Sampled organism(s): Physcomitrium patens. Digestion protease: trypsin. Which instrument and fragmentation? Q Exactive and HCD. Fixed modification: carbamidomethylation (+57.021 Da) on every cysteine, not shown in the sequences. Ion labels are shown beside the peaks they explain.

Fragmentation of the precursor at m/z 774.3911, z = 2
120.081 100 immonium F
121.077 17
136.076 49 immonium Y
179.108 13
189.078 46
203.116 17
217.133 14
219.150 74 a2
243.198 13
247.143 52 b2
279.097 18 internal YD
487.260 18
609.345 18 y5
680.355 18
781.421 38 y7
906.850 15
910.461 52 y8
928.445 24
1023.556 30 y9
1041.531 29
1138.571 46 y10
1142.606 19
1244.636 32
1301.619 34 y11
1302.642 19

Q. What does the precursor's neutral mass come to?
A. 1546.768 Da, calculated as (m/z − 1.00728) × 2.

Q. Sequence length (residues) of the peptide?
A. Peptide length = 13 residues.

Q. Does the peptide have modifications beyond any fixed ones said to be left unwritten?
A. No modifications to list.

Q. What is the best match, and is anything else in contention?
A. FVYDLETATAVYR
Probability: 99%